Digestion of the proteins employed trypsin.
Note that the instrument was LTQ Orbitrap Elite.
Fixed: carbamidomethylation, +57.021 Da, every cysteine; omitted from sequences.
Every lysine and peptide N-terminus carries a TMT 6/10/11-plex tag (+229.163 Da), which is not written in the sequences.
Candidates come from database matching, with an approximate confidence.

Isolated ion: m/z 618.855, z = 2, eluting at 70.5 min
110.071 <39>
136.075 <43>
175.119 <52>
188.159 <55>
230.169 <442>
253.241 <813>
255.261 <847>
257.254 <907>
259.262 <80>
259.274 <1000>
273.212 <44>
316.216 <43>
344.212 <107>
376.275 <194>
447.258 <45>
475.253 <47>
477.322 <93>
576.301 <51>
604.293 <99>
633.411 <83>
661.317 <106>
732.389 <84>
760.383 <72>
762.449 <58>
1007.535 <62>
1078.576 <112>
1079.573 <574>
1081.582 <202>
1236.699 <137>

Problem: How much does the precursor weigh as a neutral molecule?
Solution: (m/z − 1.00728) × 2 = 1235.695 Da.

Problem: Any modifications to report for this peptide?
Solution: No reportable modification.

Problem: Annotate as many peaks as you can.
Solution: [(376.28, "y_1"), (477.32, "y_2"), (633.41, "y_4"), (762.45, "y_5"), (344.21, "b_1"), (475.25, "b_2"), (604.29, "b_3"), (661.32, "b_4"), (760.38, "b_5"), (316.22, "a_1"), (576.30, "a_3"), (732.39, "a_5"), (1236.70, "p"), (230.17, "tag ion")]

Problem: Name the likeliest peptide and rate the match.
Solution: {"NMEGVTK": 0.99}

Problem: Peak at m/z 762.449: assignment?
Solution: m/z 762.449 is assigned as y_5, that is, the last 5 residues (EGVTK), charge 1+.

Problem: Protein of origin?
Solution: Charged multivesicular body protein 1 (MGAL_10B039474, A0A8B6G3E3), residues 88 to 94.